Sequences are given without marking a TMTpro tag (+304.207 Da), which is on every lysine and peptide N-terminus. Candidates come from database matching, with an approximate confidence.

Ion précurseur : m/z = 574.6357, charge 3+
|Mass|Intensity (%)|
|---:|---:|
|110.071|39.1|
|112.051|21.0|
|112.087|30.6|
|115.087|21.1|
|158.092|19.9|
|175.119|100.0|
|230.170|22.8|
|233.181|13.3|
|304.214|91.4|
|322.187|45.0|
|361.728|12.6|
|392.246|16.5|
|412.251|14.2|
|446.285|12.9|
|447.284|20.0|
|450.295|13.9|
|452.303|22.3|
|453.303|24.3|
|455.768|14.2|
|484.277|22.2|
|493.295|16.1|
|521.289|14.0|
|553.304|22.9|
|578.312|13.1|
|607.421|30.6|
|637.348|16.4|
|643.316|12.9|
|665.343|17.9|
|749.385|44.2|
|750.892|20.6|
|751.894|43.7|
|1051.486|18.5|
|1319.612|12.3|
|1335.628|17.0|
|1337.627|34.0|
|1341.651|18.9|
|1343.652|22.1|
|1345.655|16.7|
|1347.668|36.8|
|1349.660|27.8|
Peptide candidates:
  SEGSM[Oxidation]STDKR (very strong, 99%)
Modifications: oxidation on M5; Monoisotopic mass: 1720.8911 Da; Intensity explained: 43%; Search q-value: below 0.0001; Species: Homo sapiens; Residues the ladder does not order: none
Ion assignments:
  112.087 immonium R-17
  158.092 y1-17
  175.119 y1
  304.214 y2^2+
  361.728 y3^2+
  392.246 b1
  412.251 y4^2+
  455.768 y5^2+
  493.295 a2
  521.289 b2
  553.304 precursor-64^3+
  578.312 b3
  607.421 y2
  637.348 a4
  665.343 b4
  1051.486 b8-64

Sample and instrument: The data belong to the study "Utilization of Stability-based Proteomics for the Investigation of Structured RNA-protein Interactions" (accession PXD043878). The sample is from Homo sapiens. The sample: strain: LNCaP; material: nuclear lysate. The enzyme used for digestion was trypsin. The fragmentation method was HCD, and the measurements were made on Orbitrap Exploris 480.